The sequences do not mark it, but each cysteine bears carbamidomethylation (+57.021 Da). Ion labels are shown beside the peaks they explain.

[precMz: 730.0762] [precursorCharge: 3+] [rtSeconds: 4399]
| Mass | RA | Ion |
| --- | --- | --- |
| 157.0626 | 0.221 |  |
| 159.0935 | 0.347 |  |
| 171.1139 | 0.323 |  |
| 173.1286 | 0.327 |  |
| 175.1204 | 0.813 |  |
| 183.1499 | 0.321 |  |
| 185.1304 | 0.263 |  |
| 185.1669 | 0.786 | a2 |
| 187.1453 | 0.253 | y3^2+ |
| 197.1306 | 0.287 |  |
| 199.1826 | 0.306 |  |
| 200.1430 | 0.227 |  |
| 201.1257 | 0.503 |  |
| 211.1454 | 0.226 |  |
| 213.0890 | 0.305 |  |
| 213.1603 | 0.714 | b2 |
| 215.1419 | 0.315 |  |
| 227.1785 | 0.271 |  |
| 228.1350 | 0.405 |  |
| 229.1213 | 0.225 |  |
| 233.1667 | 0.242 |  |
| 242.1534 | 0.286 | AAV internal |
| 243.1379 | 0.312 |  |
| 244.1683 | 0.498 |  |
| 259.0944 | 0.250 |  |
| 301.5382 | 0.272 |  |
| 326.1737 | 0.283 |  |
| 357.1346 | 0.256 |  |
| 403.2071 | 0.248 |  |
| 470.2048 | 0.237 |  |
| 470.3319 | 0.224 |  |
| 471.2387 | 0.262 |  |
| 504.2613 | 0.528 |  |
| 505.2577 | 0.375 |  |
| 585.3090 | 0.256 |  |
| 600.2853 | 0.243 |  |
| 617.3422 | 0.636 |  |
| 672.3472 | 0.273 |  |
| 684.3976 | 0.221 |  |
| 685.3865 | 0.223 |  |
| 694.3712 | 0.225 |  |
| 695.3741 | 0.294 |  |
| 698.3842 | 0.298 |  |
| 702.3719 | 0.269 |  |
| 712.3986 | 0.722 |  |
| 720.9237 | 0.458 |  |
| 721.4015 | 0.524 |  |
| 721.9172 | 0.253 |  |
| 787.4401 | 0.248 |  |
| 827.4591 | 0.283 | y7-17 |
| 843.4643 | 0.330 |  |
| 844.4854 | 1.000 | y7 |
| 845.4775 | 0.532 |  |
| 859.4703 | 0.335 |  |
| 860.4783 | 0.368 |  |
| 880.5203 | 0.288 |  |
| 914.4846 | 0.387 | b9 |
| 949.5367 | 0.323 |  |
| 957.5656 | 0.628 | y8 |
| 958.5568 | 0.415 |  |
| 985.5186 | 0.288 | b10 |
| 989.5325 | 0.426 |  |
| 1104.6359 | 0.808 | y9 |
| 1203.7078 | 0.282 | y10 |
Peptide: LVLSPADM[+15.9949]AAVFINLEDLIK (90%)
Mods: oxidation on M8; Molecular formula: C100H166N22O30S; Mass error: +9.4 ppm; Matched intensity: 24%; Source protein: Guanine nucleotide exchange factor VAV2 (VAV2, P52735); Measured neutral mass: 2187.207 Da; Order taken from the database: L1-V2, L3-A9, N14-D17, L18-K20

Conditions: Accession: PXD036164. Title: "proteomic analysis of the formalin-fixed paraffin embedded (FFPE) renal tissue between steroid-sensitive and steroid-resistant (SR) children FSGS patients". The sample derives from Homo sapiens. Conditions of this sample: material: kidney biopsy, formalin-fixed paraffin-embedded; clinical group: focal segmental glomerulosclerosis (children). Enzyme used for proteolysis: trypsin. The measurements used Q Exactive HF as the mass spectrometer and HCD for fragmentation.